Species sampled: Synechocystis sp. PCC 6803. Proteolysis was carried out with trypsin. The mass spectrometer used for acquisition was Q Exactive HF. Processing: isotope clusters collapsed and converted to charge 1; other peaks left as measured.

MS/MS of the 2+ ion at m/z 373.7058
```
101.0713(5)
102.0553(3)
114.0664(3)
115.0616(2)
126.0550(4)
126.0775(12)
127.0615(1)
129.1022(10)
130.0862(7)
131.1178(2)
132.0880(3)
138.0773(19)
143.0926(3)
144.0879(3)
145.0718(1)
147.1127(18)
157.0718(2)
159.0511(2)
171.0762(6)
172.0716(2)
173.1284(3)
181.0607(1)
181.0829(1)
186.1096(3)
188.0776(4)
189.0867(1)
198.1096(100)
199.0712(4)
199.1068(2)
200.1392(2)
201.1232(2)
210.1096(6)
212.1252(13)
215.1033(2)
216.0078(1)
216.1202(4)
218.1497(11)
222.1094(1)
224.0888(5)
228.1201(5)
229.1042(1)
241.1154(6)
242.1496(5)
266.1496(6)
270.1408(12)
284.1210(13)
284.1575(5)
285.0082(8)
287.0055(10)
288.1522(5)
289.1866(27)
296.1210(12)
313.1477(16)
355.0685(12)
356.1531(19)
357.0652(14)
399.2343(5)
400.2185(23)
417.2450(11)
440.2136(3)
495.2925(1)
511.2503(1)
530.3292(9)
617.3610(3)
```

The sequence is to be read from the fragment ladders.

The precursor at m/z 373.7058 with charge 2+ has a neutral mass of 745.397 Da.

Start at 19.018 (water plus a proton) and follow the y series from the C-terminus:
y1 147.1127: +128.0949 = K
y2 218.1497: +71.0370 = A
y3 289.1866: +71.0369 = A
y4 417.2450: +128.0584 = Q
y5 530.3292: +113.0842 = L/I
y6 617.3610: +87.0318 = S
Spacing between the final y ion and MH+: 129.04 = E

It matches ESLQAAK, which is 745.397 Da by calculation. Telling L from I takes more than these masses.

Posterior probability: 0.99
Annotation: 289.19 is y3; 400.22 is y4-NH3; 147.11 is y1; 417.25 is y4; 218.15 is y2; 129.10 is y1-H2O; 530.33 is y5; 130.09 is y1-NH3; 399.23 is y4-H2O; 101.07 is imm. Q; 199.07 is b2-H2O; 617.36 is y6; 440.21 is b4-H2O; 102.06 is a1; 200.14 is y2-H2O; 201.12 is y2-NH3; 189.09 is a2; 511.25 is b5-H2O